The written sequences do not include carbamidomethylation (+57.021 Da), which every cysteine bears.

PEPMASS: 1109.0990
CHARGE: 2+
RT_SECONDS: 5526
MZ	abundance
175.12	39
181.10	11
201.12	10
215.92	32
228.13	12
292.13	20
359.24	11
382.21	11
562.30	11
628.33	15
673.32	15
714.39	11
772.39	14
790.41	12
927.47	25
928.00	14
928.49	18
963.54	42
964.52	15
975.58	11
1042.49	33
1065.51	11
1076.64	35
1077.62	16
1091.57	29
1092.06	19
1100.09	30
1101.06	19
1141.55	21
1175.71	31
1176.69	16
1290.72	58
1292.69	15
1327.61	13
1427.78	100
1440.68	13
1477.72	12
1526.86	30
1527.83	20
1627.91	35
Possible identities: {"YQAGGLTVHDVTTTLTSLLAR": 0.99}
PTMs: none
Molecular formula: C97H161N27O32
Calculated mass: 2216.1801 Da
Mass error: +1.5 ppm
Share of listed intensity explained: 67%
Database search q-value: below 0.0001
Protein match: Epiplakin (Eppk1, Q8R0W0)
Organism: Mus musculus
Measured neutral mass: 2216.183 Da
Peak annotations: 175.12 y1, 201.12 internal-TV, 228.13 internal-GGL, 292.13 b2, 359.24 y3, 673.32 b7-H2O, 714.39 y13++, 772.39 b8-H2O, 790.41 b8, 927.47 b9, 928.00 y18++, 963.54 y19++, 975.58 y9, 1042.49 b10, 1076.64 y10, 1100.09 prec-H2O++, 1141.55 b11, 1175.71 y11, 1290.72 y12, 1427.78 y13, 1526.86 y14, 1627.91 y15

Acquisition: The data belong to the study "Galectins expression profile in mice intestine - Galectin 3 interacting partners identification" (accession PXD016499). The sample comes from Mus musculus. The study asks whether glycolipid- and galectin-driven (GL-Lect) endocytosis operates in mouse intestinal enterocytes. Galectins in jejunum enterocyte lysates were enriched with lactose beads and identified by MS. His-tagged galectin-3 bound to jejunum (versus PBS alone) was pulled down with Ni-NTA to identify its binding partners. The sample: strain: C57BL/6; material: jejunum enterocytes. Cleavage enzyme: trypsin. Fragmentation | HCD.